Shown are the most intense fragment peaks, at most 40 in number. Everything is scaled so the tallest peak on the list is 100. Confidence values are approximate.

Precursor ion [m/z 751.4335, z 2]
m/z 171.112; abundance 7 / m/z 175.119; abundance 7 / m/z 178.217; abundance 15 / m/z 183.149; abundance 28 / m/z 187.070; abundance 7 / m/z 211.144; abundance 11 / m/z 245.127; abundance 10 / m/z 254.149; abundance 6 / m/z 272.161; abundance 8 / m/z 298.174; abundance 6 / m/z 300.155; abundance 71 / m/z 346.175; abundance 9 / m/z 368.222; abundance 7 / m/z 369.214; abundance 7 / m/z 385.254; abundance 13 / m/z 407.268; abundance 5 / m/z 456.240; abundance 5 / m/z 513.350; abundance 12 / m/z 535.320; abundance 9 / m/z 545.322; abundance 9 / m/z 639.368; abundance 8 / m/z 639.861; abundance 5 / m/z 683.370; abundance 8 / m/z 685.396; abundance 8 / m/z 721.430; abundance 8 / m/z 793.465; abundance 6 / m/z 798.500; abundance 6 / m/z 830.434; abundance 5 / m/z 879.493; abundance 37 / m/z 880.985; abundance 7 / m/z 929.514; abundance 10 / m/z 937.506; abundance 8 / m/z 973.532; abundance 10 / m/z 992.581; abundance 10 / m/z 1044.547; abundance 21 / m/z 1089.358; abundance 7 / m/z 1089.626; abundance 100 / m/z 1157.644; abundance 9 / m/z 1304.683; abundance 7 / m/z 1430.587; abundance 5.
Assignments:
* 1089.626 = y10
* 300.155 = b3
* 879.493 = y8
* 183.149 = int(LP-CO)
* 211.144 = int(LP)
* 992.581 = y9
* 545.322 = y10++
* 535.320 = y4
* 721.430 = y6
* 272.161 = a3
* 187.070 = b2
* 369.214 = int(PISA)
* 298.174 = int(PIS)
* 407.268 = y3
Assignment: ADLLPISASVQFIK
Posterior probability: 0.99
Mods: none; Monoisotopic mass: 1500.8552 Da; Matched intensity: 59%; Cleavages seen: 8 of 13; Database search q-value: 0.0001; Organism: Homo sapiens; Precursor neutral mass: 1500.852 Da
Probable co-eluting peptide: TPFIDMINSVPLR, 2+, precursor 751.90. Ions: y1 175.119, b3 346.175, y3 385.254, y6 685.396, y9 1044.547

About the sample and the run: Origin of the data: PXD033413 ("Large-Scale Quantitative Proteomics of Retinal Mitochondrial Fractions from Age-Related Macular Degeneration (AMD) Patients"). Organism: Homo sapiens. Recorded for this sample: material: retinal pigment epithelium, organelle-enriched fraction; clinical group: no AMD (Minnesota Grading System stage 1). For digestion, trypsin was used. Measurements were performed with Orbitrap Fusion Lumos as the instrument.